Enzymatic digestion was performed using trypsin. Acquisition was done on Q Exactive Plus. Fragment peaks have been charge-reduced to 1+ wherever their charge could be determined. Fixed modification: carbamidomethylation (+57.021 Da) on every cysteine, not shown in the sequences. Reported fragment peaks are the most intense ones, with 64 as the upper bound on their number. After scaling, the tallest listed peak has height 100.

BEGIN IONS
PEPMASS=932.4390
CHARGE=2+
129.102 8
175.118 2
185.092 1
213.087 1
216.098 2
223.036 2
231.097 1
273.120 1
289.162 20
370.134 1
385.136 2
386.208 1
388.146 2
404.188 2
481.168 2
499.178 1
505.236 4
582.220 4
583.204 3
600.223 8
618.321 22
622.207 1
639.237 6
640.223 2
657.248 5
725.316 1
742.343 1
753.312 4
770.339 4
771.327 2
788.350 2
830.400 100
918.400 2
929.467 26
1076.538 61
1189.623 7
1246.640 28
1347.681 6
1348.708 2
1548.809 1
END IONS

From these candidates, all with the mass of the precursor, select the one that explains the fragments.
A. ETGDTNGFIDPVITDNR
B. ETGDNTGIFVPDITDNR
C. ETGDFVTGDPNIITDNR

B fits best. Matched b and y fragment ions: 9 for A, 12 for B and 6 for C.

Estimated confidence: high, 99%
Identified fragments:
| m/z | ion |
|---|---|
| 175.118 | y1 |
| 289.162 | y2 |
| 404.188 | y3 |
| 505.236 | y4 |
| 618.321 | y5 |
| 830.400 | y7 |
| 929.467 | y8 |
| 1076.538 | y9 |
| 1189.623 | y10 |
| 1246.640 | y11 |
| 1347.681 | y12 |
| 231.097 | b2 |
| 213.087 | b2-18 |
| 385.136 | b4-18 |
| 499.178 | b5-18 |
| 600.223 | b6-18 |
| 657.248 | b7-18 |
| 770.339 | b8-18 |
| 216.098 | internal NT |
| 273.120 | internal NTG |
| 388.146 | internal TGDN |